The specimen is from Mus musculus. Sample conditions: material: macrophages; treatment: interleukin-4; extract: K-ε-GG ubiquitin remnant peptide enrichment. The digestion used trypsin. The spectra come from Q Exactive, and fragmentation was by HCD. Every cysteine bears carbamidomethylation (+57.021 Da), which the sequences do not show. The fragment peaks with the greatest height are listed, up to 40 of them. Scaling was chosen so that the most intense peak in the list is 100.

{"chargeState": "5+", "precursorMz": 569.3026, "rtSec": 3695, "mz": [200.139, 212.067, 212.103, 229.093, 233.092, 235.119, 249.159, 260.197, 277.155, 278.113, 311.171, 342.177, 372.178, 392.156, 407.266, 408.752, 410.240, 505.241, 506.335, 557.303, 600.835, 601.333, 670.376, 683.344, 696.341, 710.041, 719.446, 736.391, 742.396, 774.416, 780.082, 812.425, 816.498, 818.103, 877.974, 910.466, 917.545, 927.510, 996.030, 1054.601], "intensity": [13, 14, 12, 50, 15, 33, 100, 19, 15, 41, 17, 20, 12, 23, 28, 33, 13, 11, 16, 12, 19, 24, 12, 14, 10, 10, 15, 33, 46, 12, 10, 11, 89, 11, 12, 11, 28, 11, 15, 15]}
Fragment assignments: 260.20: y2+ +IK; 407.27: y3+ +F; 506.34: y4+ +V; 719.45: y6+ +NV; 816.50: y7+ +P; 408.75: y7++; 917.55: y8+ +T; 1054.60: y9+ +H; 877.97: y14++; 927.51: y15++ +V; 996.03: y16++ +H; 710.04: y17+++ +H; 742.40: y18+++ +P; 780.08: y19+++ +L; 818.10: y20+++ +N; 910.47: y22+++ +YN; 277.16: b2+ +LY; 505.24: b4+ +NN; 249.16: a2+; 212.10: internal PN; 229.09: internal NN; 235.12: internal PH; 278.11: internal YN; 311.17: internal PNV; 342.18: internal NNL; 372.18: internal PHH; 392.16: internal YNN; 410.24: internal PNVV
Candidates, best first:
1. LYNNLPHHVHLTWYHTPNVVFIK (almost certain, 99%)
PTMs: none
Molecular formula: C137H196N36O31
Monoisotopic mass: 2841.4867 Da
Explained intensity: 79%
Backbone bonds with an ion: 16 of 22
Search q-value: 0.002
Source protein: Pre-mRNA-processing-splicing factor 8 (Prpf8, Q99PV0)
Position in protein: 319-341
Species: Mus musculus
Neutral mass: 2841.477 Da
Specificity: one end was not made by the enzyme
Residues whose order the peaks leave open: H10-Y14, N18-V19, I22-K23